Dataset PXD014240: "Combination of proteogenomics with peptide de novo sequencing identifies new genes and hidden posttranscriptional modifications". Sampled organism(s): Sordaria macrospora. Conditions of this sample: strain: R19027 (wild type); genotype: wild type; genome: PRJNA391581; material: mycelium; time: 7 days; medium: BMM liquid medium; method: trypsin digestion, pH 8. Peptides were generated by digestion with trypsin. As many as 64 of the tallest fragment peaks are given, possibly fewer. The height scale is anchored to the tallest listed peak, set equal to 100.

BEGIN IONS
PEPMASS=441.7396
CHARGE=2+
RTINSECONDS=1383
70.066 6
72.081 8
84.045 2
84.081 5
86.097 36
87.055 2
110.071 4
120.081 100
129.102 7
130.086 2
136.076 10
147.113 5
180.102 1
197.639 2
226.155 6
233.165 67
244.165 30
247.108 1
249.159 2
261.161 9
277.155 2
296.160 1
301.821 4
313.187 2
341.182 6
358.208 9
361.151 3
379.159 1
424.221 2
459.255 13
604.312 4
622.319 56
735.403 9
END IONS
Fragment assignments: 147.113 y1 +K; 244.165 y2 +P; 358.208 y3 +N; 459.255 y4 +T; 622.319 y5 +Y; 735.403 y6 +L; 261.161 b2 +FL; 424.221 b3 +Y; 129.102 y1-H2O; 130.086 y1-NH3; 226.155 y2-H2O; 341.182 y3-NH3; 604.312 y5-H2O; 233.165 a2; 249.159 int. LY-CO; 277.155 int. LY; 361.151 int. YTN-H2O; 379.159 int. YTN; 70.066 immonium P; 84.081 immonium K-NH3; 86.097 immonium L/I; 87.055 immonium N; 120.081 immonium F; 136.076 immonium Y
Top candidate: FLYTNPK
Est. probability: 99%
Other possibilities: nothing close
PTMs: none
Formula: C43H63N9O11
Precursor error: -0.1 ppm
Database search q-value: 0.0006
From protein: Glutaminase A (SMACR_02525, A0A8S8ZQD4)
Residues: 409-415
Protein's organism: Sordaria macrospora
Precursor neutral mass: 881.465 Da
Specificity: one end was not made by the enzyme